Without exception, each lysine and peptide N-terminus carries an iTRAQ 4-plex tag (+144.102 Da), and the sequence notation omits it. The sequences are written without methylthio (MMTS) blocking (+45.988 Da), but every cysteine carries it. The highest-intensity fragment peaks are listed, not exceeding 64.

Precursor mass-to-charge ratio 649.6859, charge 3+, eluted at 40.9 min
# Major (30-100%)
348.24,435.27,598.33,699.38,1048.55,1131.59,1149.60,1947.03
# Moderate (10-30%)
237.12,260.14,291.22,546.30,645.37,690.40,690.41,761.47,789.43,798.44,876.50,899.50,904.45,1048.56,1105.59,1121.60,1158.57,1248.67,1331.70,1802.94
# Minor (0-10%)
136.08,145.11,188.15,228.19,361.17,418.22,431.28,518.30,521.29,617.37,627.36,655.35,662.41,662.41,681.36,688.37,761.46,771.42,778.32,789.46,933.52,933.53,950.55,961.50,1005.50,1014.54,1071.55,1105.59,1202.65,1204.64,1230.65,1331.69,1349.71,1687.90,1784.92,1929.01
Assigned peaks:
mz,ion
291.22,y1
348.24,y2
435.27,y3
598.33,y4
699.38,y5
798.44,y6
899.50,y7
1014.54,y8
1071.55,y9
1158.57,y10
1687.90,y14
260.14,b1
690.40,b4
789.46,b5
876.50,b6
933.52,b7
1048.55,b8
1149.60,b9
1248.67,b10
1349.71,b11
681.36,y5-18
1131.59,b9-18
1230.65,b10-18
1331.70,b11-18
662.41,a4
1121.60,a9
1947.03,p
136.08,immonium Y
Top candidate: DTGKVSGDTVTYSGK (99%)
Modifications: only the fixed ones
Molecular formula: C75[13C]9H139N20[15N]3O29
Calculated monoisotopic mass: 1946.0322 Da
Precursor mass error: +1.9 ppm
Intensity explained: 69%
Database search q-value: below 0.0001
Source protein: Rusticyanin (rus, B7JAQ0)
Protein positions: 54-68
Species: Acidithiobacillus ferrooxidans

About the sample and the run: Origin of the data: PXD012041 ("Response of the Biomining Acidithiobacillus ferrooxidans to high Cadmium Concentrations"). The sample originates from Acidithiobacillus ferrooxidans ATCC 53993. The protease here was trypsin. The spectra were recorded on TripleTOF 5600.